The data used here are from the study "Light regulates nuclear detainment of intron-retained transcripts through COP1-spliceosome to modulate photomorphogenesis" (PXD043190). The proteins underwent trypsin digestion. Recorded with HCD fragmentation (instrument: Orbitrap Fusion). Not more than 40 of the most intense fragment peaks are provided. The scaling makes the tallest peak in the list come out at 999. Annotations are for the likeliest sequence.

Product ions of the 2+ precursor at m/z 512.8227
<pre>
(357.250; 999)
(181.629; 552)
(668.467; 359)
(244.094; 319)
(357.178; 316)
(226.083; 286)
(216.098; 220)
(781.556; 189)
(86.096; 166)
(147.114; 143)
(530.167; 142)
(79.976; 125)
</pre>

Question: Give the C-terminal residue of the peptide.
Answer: Lysine [K].

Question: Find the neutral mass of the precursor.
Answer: 1023.631 Da, where the mass equals 2 times (m/z − 1.00728).

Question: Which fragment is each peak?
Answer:
147.114 y1 +K
357.250 y3 +PL
668.467 y6 +VLV
781.556 y7 +L
244.094 b2 +NE
357.178 b3 +L
226.083 b2-H2O
216.098 a2
86.096 immonium L/I

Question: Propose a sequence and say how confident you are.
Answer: {"NELVLVPLK": "95%"}